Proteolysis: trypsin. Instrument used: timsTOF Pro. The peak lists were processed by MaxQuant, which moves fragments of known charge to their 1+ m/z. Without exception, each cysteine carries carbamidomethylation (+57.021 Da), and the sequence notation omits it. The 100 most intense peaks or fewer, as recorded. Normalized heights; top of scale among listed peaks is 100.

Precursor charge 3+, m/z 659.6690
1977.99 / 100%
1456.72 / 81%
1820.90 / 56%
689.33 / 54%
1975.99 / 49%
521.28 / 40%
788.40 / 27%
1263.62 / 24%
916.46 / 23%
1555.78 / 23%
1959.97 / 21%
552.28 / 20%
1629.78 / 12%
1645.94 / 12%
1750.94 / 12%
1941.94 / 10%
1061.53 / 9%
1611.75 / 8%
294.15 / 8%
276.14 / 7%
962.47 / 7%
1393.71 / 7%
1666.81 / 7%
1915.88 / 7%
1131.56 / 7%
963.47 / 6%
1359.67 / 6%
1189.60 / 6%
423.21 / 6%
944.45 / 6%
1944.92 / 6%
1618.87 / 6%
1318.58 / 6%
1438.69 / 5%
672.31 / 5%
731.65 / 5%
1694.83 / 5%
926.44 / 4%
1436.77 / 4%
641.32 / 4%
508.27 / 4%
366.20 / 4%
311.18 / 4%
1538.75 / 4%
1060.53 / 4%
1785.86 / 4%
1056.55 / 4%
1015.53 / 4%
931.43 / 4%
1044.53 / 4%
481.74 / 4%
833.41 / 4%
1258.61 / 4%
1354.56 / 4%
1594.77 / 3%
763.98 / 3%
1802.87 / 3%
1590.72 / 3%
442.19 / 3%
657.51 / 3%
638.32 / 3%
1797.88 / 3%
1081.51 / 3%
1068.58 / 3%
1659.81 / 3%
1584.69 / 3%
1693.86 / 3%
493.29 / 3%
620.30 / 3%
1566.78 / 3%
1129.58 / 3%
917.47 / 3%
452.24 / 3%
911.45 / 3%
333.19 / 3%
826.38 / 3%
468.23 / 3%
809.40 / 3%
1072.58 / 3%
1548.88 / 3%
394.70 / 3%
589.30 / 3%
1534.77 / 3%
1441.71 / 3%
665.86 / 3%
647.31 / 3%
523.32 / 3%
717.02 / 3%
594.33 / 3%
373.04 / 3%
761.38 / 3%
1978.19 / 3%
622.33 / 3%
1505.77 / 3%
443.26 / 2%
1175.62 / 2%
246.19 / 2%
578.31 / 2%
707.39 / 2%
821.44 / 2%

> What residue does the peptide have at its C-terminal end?
Arginine, R.

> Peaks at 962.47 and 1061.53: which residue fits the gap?
Peak-to-peak difference 99.06; matches valine (V), residue mass 99.07.

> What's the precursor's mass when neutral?
Mass (neutral) 1975.985 Da, computed as (m/z − 1.00728) × 3.

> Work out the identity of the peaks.
276.14 is b3-H2O | 294.15 is b3 | 394.70 is y6^2 | 442.19 is internal PTEN | 481.74 is b9^2 | 493.29 is a5 | 508.27 is y8^2 | 521.28 is b5 | 552.28 is y4 | 672.31 is y5-NH3 | 689.33 is y5 | 788.40 is y6 | 833.41 is y14-H2O^2 | 916.46 is y7 | 917.47 is y7+i | 944.45 is b9-H2O | 962.47 is b9 | 963.47 is b9+i | 1015.53 is y8 | 1061.53 is b10 | 1129.58 is y9 | 1189.60 is b11 | 1258.61 is y10 | 1359.67 is y11 | 1438.69 is y12-H2O | 1456.72 is y12 | 1538.75 is y13-NH3 | 1555.78 is y13 | 1666.81 is y14-NH3 | 1785.86 is b16-NH3 | 1802.87 is b16 | 1820.90 is y15

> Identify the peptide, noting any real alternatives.
GVHQVPTENVQVHFTER
Estimated confidence: confident
Close rivals: none

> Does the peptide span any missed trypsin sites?
It has none.

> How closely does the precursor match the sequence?
By calculation the m/z is 659.6694, which means an error of -0.6 ppm.

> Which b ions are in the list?
b3, b5, b9, b10, b11 and b16.

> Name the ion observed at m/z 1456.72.
m/z 1456.72 corresponds to y12, i.e. the last 12 residues (PTENVQVHFTER), charge 1+.